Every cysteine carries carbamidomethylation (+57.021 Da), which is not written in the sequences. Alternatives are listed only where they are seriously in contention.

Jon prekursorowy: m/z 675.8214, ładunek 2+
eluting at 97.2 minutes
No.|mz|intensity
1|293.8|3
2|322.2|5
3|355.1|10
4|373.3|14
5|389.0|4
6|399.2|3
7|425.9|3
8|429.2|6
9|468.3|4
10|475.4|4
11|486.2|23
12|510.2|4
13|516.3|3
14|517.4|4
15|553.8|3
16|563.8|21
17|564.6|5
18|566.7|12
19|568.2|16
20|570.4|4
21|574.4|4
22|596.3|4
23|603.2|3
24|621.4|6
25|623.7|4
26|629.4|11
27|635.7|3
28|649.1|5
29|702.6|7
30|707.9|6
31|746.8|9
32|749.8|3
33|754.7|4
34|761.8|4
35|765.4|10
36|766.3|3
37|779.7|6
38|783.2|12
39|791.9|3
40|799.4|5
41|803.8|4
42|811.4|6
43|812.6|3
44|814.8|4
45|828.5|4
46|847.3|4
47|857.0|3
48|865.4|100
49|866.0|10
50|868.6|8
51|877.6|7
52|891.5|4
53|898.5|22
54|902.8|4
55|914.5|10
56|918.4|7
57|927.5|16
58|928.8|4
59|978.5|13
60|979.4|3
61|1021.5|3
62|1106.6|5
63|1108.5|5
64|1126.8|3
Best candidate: (+27.99)-ESQLPTVMDFR (80%) / ES(+27.99)QLPTVMDFR (5%)
Localization is not certain.
Source protein: Apolipoprotein B-100 (APOB, P04114) | Residues: 621-631 | Taxon: Homo sapiens | Neutral mass: 1349.628 Da
Matched peaks for the leading candidate: y2 = 322.2, b3-H2O = 355.1, b3 = 373.3, b4-H2O = 468.3, b4 = 486.2, y4 = 568.2, b7-H2O = 765.4, y7-H2O = 847.3, y7 = 865.4, b8 = 914.5, y8 = 978.5, y8 M+1 = 979.4, y9 = 1106.6

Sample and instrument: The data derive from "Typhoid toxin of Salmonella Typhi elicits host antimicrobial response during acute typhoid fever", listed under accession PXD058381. organism=Homo sapiens. The sample: material: blood plasma, immunodepleted of 14 abundant proteins. The protein sample was treated with trypsin for digestion. Fragment spectra were generated by CID and measured on LTQ Orbitrap Elite. Fragment m/z values are accurate only to about 0.5.